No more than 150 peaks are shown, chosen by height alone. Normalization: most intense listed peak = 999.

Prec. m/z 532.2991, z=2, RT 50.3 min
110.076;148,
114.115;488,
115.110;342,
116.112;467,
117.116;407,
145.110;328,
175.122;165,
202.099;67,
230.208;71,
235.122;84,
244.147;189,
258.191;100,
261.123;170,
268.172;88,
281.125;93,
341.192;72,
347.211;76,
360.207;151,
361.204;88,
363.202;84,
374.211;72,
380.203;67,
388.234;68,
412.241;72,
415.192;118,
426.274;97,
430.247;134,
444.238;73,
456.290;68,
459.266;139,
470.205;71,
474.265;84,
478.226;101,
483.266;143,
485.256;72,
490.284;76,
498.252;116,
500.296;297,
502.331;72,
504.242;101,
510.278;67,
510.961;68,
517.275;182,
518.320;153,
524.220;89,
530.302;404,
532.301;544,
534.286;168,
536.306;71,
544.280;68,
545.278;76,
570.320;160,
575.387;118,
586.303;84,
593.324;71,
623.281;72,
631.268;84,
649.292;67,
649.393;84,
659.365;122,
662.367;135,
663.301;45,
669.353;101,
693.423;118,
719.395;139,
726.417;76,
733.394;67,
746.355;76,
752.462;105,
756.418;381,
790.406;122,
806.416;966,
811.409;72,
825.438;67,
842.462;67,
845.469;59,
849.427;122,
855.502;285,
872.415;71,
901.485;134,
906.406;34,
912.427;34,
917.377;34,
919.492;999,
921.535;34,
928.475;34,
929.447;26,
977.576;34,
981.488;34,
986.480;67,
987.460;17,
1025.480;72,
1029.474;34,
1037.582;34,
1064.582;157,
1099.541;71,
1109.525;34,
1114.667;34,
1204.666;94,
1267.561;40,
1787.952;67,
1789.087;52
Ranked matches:
* [+144.1021]-LSGGAPYVR (99%)
Chemical formula: C45[13C]3H78N13[15N]O13
Monoisotopic mass: 1062.5944 Da
Cleavages seen: 7 of 8
Labelled peaks: 114.115 [reporter ion] | 115.110 [reporter ion] | 116.112 [reporter ion] | 117.116 [reporter ion] | 145.110 [cleaved tag] | 175.122 [y1] | 258.191 [b1] | 459.266 [b4] | 517.275 [y4-17] | 530.302 [b5] | 532.301 [precursor^2] | 662.367 [y6] | 719.395 [y7] | 790.406 [b7] | 806.416 [y8]

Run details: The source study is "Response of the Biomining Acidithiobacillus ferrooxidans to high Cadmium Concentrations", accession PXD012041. The biological material was derived from Acidithiobacillus ferrooxidans ATCC 53993. The study asks how the biomining acidophile Acidithiobacillus ferrooxidans ATCC 53993 copes with high cadmium concentrations. Cells grown without cadmium, cells adapted to 100 mM CdSO4 and cells given a 60 min shock in 75 mM CdSO4 were compared by iTRAQ 4-plex quantitative proteomics. The three labelled samples were pooled into one mix, which was injected three times as technical replicates. The sample: strain: ATCC 53993; material: cells; itraq mix: control (114), adapted to 100 mM CdSO4 (115), 60 min shock in 75 mM CdSO4 (116). The digesting enzyme was trypsin. Spectrometer: TripleTOF 5600.